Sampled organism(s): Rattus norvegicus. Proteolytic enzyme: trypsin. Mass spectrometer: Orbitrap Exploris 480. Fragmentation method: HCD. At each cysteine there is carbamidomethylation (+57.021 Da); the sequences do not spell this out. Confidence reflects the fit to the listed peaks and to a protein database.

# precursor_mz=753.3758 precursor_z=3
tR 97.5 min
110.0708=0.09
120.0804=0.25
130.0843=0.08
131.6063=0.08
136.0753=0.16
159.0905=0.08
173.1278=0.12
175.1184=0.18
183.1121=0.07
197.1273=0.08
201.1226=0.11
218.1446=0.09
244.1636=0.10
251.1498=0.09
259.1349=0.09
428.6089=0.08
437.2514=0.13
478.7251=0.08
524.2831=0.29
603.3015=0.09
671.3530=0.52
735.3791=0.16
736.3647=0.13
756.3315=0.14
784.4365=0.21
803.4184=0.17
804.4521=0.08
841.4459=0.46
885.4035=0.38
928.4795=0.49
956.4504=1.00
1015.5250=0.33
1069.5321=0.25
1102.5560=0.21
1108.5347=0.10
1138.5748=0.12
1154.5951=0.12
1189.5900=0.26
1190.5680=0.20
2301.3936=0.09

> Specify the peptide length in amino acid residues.
21 residues.

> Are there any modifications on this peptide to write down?
No modification to report.

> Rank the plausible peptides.
1) SLLHGDFDALSSSSGLFSYVR: confident

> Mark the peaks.
175.1184 y(1) | 437.2514 y(3) | 524.2831 y(4) | 671.3530 y(5) | 784.4365 y(6) | 841.4459 y(7) | 928.4795 y(8) | 1015.5250 y(9) | 1102.5560 y(10) | 1189.5900 y(11) | 201.1226 b(2) | 885.4035 b(8) | 956.4504 b(9) | 478.7251 b(9)(2+) | 1069.5321 b(10) | 736.3647 y(14)-NH3(2+) | 183.1121 b(2)-H2O | 1138.5748 b(11)-H2O | 173.1278 a(2) | 251.1498 int(LH) | 110.0708 Imm-H | 120.0804 Imm-F | 136.0753 Imm-Y

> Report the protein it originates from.
Amino acid transporter heavy chain SLC3A2 (Slc3a2, Q794F9), residues 429 to 449.